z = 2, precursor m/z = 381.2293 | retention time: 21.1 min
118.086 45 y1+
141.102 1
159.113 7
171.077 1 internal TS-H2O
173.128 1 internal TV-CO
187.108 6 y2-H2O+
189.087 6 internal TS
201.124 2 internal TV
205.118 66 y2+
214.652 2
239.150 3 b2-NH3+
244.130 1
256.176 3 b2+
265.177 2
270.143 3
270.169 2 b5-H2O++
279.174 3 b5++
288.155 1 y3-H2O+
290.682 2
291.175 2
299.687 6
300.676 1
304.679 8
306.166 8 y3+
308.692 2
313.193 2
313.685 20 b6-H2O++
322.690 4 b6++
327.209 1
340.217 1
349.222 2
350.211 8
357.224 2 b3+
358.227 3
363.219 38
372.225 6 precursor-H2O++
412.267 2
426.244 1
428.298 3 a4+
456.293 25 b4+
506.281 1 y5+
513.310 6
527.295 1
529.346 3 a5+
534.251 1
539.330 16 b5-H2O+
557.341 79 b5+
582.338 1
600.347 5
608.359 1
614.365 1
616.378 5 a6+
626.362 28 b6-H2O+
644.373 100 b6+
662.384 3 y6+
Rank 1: VRTVTSV
P(correct): 99%
Chemical formula: C32H60N10O11 | Share of listed intensity explained: 79% | Precursor neutral mass: 760.444 Da | Order not shown by the fragments: none

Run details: The sample: run type: standard. Fragmentation was carried out by HCD. Origin: chemical peptide synthesis.